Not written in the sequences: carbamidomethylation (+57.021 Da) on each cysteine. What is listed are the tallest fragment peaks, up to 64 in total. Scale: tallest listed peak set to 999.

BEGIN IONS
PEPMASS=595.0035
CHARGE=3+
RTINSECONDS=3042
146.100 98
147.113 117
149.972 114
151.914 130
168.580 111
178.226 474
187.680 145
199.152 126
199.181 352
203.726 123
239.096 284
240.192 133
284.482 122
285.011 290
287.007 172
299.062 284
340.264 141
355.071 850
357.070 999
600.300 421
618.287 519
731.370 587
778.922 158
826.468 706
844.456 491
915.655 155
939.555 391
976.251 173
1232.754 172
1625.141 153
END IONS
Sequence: IIIKENDIILNNNEK [firm]
Modifications: none; Formula: C78H135N21O26; Theoretical neutral mass: 1781.9887 Da; Explained intensity: 39%; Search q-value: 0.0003; Protein: ATP-dependent 6-phosphofructokinase, putative (PBANKA_0919900, A0A509AK36); Protein positions: 32-46; Precursor neutral mass: 1781.989 Da
Ion assignments: 147.113 = y1 +K, 618.287 = y5, 731.370 = y6 +L, 844.456 = y7 +I, 778.922 = y13++, 340.264 = b3 +III, 826.468 = b7, 939.555 = b8 +I, 199.181 = a2

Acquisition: Organism: Plasmodium berghei ANKA. The sample: strain: ANKA. Proteolytic enzyme: trypsin. Source instrument: Orbitrap Fusion Lumos.